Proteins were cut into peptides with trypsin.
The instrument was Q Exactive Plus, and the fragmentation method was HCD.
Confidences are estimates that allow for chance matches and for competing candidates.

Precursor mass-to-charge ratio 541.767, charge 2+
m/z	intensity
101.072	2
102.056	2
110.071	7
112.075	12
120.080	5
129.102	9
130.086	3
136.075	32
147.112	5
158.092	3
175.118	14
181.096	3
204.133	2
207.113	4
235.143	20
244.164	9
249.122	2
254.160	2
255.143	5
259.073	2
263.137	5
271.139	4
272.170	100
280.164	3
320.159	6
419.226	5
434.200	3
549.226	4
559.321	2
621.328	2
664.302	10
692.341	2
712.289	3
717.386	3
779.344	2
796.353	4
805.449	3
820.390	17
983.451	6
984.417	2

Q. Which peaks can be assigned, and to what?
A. [(175.118, "y1"), (272.170, "y2"), (664.302, "y5"), (820.390, "y6"), (983.451, "y7"), (263.137, "b2"), (419.226, "b3"), (158.092, "y1-NH3"), (254.160, "y2-H2O"), (255.143, "y2-NH3"), (235.143, "a2"), (271.139, "internal-K[Formyl]N"), (320.159, "internal-YK[Formyl]"), (434.200, "internal-YK[Formyl]N"), (549.226, "internal-K[Formyl]NYD"), (136.075, "Imm-Y")]

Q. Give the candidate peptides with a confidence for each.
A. VYK[Formyl]NYDPR - 0.90

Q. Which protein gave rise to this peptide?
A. Citrate synthase (VC_2092, Q9KQA8), residues 310 to 317.

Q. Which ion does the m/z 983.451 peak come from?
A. m/z 983.451 is y7: the last 7 residues (YKNYDPR), charge 1+.

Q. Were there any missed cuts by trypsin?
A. No missed sites.

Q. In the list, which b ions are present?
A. b2 and b3.